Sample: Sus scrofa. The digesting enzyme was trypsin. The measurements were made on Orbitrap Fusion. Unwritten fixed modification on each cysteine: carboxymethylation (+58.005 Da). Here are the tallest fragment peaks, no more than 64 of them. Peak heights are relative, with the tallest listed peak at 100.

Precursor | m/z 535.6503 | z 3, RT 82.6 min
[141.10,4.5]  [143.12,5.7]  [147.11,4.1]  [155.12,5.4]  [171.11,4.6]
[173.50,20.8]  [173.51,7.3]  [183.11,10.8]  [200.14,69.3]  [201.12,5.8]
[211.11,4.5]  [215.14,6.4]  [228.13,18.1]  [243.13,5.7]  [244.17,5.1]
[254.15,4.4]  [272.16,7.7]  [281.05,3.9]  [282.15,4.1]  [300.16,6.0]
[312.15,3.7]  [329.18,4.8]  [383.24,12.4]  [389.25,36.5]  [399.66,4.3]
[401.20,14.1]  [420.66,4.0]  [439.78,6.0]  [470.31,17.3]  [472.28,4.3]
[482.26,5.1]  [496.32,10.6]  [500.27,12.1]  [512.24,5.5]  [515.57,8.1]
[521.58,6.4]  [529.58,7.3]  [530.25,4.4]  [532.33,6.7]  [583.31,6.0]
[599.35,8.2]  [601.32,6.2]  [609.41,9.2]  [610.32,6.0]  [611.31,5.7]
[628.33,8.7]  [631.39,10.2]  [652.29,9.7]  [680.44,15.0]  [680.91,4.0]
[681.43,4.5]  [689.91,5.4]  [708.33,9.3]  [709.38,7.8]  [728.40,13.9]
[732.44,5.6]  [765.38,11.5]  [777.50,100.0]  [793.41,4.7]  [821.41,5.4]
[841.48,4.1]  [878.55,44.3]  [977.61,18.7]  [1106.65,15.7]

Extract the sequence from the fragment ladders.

Precursor m/z 535.6503, charge 3+, neutral mass 1603.929 Da.

The y series goes from the C-terminus, and its starting value is water plus a proton (19.018):
y1 147.11: +128.09 = K
y3 383.24: +236.13 = a gap that fits H + V (order open)
y4 496.32: +113.08 = L/I
y5 609.41: +113.09 = L/I
y6 680.44: +71.03 = A
y7 777.50: +97.06 = P
y8 878.55: +101.05 = T
y9 977.61: +99.06 = V
y10 1106.65: +129.04 = E
Subtract the last y ion from the whole peptide (MH+): 498.29 = a gap (residues unknown)

b series (read from the N-terminus; start 1.007, a proton):
b2 228.13: +227.12 = a gap that fits A + R, or L/I + N, or Q + V (order open)
b3 329.18: +101.05 = T
b ion 628.33: +299.15 = a gap that fits L/I + W (order open)

b 329.18 plus y 1106.65 differs from the neutral mass plus two protons by 170.11 = a gap that fits A + V, or G + L/I (order open)

These steps get as far as [227.12 Da]T[170.11 Da]EVTPALL[236.13 Da]K, leaving the gaps open. Each L may be isoleucine.

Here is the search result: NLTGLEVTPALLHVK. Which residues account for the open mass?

227.12 = NL (calculated 227.127)
170.11 = GL (calculated 170.106)
236.13 = HV (calculated 236.127)
Calculated mass 1603.930 Da; observed 1603.929 Da.

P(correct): 0.99
Identified fragments: {"143.12": "int GL-28", "147.11": "y1", "171.11": "int GL", "183.11": "int VT-18", "200.14": "a2", "201.12": "int VT", "211.11": "b2-17", "215.14": "int LT", "228.13": "b2", "243.13": "int LE", "254.15": "int LTG-18", "272.16": "int LTG", "282.15": "int GLE-18", "300.16": "int GLE", "312.15": "b3-17", "329.18": "b3", "383.24": "y3", "389.25": "y7^2", "401.20": "int TGLE", "439.78": "y8^2", "482.26": "b5-17", "496.32": "y4", "532.33": "int PALLH", "609.41": "y5", "610.32": "b6-18", "611.31": "b6-17", "628.33": "b6", "631.39": "int PALLHV", "680.44": "y6", "709.38": "b7-18", "777.50": "y7", "878.55": "y8", "977.61": "y9", "1106.65": "y10"}